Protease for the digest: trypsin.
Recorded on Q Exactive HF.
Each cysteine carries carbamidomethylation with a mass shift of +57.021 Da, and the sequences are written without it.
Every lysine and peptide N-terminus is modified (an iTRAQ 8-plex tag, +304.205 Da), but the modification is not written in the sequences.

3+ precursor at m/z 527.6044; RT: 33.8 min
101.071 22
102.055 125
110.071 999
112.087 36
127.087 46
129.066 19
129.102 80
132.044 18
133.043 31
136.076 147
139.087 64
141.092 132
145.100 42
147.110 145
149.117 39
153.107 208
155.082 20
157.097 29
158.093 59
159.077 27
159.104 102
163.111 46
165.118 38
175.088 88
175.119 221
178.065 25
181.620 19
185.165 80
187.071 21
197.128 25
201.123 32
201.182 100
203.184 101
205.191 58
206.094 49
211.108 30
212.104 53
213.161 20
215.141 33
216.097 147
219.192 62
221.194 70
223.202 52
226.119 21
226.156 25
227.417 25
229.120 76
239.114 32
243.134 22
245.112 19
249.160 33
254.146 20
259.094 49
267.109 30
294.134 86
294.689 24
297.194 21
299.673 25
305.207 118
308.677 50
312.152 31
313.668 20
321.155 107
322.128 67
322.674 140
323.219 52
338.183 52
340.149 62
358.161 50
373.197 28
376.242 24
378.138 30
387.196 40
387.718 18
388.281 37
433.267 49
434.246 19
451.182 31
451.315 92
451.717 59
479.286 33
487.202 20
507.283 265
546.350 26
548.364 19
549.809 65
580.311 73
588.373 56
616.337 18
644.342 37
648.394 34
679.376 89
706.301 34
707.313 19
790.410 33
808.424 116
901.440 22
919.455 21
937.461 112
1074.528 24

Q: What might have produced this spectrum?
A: W(ox)HEEVEIYR
P(correct): 90%

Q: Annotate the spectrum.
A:
mz,ion
175.12,y(1)
338.18,y(2)
580.31,y(4)
679.38,y(5)
808.42,y(6)
937.46,y(7)
1074.53,y(8)
507.28,b(1)
644.34,b(2)
322.67,b(2)^2
387.20,b(3)^2
451.72,b(4)^2
158.09,y(1)-17
321.16,y(2)-17
434.25,y(3)-17
790.41,y(6)-18
919.46,y(7)-18
313.67,b(2)-18^2
479.29,a(1)
201.12,int EV-28
211.11,int EV-18
215.14,int EI-28
229.12,int EV
239.11,int HE-28
243.13,int EI
259.09,int EE
267.11,int HE
340.15,int EEV-18
358.16,int EEV
487.20,int EEVE
102.06,E immonium
110.07,H immonium
112.09,R-17 immonium
136.08,Y immonium

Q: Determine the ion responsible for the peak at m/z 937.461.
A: The ion at m/z 937.461 is y(7), corresponding to the last 7 residues (EEVEIYR), charge 1+.

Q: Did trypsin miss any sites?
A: No missed cleavages.